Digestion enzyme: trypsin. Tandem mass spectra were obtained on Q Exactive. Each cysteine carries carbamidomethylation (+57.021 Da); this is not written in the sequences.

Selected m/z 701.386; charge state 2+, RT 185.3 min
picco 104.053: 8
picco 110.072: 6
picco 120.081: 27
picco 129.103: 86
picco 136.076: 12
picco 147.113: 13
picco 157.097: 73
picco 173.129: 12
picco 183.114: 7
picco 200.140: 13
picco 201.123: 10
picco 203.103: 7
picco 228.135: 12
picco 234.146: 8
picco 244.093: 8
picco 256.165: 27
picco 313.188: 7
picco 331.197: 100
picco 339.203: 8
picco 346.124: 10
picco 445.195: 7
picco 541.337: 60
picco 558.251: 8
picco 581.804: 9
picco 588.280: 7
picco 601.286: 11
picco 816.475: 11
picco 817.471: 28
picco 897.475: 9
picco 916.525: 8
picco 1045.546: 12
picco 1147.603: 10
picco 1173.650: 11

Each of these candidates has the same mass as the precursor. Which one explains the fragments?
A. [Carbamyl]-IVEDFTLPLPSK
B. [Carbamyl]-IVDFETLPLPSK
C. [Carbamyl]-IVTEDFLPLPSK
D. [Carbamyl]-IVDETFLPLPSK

Candidate C. Looking at matched b and y ions, we get 6 for A, 6 for B, 9 for C and 7 for D.

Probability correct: 0.90
Fragment annotation: 147.11: y1 +K, 234.15: y2 +S, 331.20: y3 +P, 541.34: y5 +PL, 916.53: y8 +DFL, 1045.55: y9 +E, 157.10: b1 +[Carbamyl]-I, 256.17: b2 +V, 601.29: b5 +TED, 313.19: y3-H2O, 339.20: b3-H2O, 129.10: a1, 173.13: VT-CO internal, 183.11: VT-H2O internal, 201.12: VT internal, 346.12: TED internal, 445.20: VTED internal, 120.08: Imm-F